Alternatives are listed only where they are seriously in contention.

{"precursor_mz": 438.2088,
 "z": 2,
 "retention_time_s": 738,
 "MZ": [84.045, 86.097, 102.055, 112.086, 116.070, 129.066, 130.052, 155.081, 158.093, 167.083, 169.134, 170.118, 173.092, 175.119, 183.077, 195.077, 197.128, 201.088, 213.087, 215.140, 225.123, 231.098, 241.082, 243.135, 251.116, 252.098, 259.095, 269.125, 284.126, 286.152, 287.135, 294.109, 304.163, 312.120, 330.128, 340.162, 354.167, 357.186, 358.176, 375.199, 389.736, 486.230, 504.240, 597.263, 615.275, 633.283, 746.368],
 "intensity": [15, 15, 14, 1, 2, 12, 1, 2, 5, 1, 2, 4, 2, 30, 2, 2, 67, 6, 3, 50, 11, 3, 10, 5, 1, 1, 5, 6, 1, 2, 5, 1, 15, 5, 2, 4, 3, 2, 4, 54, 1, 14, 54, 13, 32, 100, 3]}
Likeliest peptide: EIEEAER
Assignment confidence: very high
Modifications: none; Elemental formula: C35H58N10O16; Matched intensity: 76%; Backbone bonds with an ion: 6 of 6; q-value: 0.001; Measured neutral mass: 874.403 Da; Order taken from the database: none
Annotation: 84.045 imm. E-H2O, 86.097 imm. L/I, 102.055 a1, 112.086 imm. R-NH3, 158.093 y1-NH3, 173.092 internal EA-CO, 175.119 y1, 183.077 internal EA-H2O, 201.088 internal EA, 215.140 a2, 225.123 b2-H2O, 243.135 b2, 286.152 y2-H2O, 287.135 y2-NH3, 304.163 y2, 312.120 internal EEA-H2O, 330.128 internal EEA, 354.167 b3-H2O, 357.186 y3-H2O, 358.176 y3-NH3, 375.199 y3, 486.230 y4-H2O, 504.240 y4, 615.275 y5-H2O, 633.283 y5, 746.368 y6

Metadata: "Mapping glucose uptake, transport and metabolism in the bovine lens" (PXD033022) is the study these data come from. Sample source (organism): Bos taurus. Protease for the digest: trypsin. Instrument = TripleTOF 5600.